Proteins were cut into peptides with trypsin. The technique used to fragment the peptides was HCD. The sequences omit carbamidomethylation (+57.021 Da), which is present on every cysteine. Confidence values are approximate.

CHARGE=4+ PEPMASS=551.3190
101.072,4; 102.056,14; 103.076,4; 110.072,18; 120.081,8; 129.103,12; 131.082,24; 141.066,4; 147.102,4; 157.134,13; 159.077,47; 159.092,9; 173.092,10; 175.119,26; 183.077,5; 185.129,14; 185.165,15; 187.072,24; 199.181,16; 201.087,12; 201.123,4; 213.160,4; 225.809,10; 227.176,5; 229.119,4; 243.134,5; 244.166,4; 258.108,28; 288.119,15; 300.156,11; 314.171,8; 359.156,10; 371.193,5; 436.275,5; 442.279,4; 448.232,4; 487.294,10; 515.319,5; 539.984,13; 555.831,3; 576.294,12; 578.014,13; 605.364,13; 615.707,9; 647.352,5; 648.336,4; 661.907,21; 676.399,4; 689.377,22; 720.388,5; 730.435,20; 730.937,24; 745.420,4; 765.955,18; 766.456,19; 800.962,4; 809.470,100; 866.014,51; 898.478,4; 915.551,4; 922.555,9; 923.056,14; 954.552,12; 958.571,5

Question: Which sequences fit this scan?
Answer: TGEALISAHLVRPYVGIHLR (near certain)

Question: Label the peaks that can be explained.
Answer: 175.119 y1+, 954.552 y8+, 555.831 y9++, 605.364 y10++, 661.907 y11++, 730.435 y12++, 487.294 y12+++, 765.955 y13++, 809.470 y14++, 539.984 y14+++, 866.014 y15++, 922.555 y16++, 159.077 b2+, 288.119 b3+, 359.156 b4+, 800.962 y14-NH3++, 141.066 b2-H2O+, 131.082 a2+, 157.134 internal AL-CO, 173.092 internal EA-CO, 183.077 internal EA-H2O, 185.129 internal AL, 185.165 internal LV-CO, 187.072 internal GE, 199.181 internal LI-CO, 201.087 internal EA, 201.123 internal IS, 213.160 internal LV, 227.176 internal LI, 258.108 internal GEA, 314.171 internal EAL, 371.193 internal GEAL, 102.056 E immonium, 110.072 H immonium, 730.937 y12++ M+1, 766.456 y13++ M+1, 923.056 y16++ M+1